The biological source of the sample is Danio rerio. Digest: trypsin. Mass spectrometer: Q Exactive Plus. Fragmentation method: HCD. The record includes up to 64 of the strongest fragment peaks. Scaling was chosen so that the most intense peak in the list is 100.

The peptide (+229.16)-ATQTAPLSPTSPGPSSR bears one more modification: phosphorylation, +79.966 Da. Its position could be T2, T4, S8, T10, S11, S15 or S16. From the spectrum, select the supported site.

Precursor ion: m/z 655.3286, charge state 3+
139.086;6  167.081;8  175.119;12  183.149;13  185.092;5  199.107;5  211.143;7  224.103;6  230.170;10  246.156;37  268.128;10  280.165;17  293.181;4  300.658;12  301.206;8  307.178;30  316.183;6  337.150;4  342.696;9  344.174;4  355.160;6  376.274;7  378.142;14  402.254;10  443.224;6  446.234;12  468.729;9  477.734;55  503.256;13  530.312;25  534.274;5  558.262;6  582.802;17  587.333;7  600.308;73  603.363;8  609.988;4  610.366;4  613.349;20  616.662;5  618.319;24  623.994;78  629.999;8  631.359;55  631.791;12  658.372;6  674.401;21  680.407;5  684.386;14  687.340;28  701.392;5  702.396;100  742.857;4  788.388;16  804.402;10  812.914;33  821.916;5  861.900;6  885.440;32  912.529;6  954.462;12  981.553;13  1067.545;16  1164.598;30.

y_9^2 at 443.224, y_8 at 788.388 and y_9 at 885.440 can be explained by S8 but not by T10. The signal assigned to y_7 at 687.340, y_8 at 788.388 and y_9 at 885.440 is compatible with S8 and not with S11. Judged by b_4 at 631.359, y_12^2 at 631.791 and b_5 at 702.396, the fit is to S8 and not to T4. The modification resides on S8; written in full, (+229.16)-ATQTAPLS(+79.97)PTSPGPSSR.

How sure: near certain, 99%
Peaks accounted for:
internal-SP-H2O 167.081
y_1 175.119
internal-PL-CO 183.149
internal-SP 185.092
internal-PT 199.107
internal-PL 211.143
tag ion 230.170
y_6^2 300.658
b_1 301.206
y_7^2 344.174
internal-PLS(+79.97) 378.142
b_2 402.254
y_9^2 443.224
y_4 446.234
y_10-H3PO4^2 477.734
y_5 503.256
b_3 530.312
y_11-H3PO4^2 534.274
y_12-H3PO4^2 582.802
y_6 600.308
a_4 603.363
b_4-H2O 613.349
y_13-H3PO4^2 618.319
b_4 631.359
y_12^2 631.791
a_5 674.401
b_5-H2O 684.386
y_7 687.340
b_5 702.396
y_8 788.388
y_9 885.440
b_7 912.529
y_10-H3PO4 954.462
b_8-H3PO4 981.553
y_11-H3PO4 1067.545
y_12-H3PO4 1164.598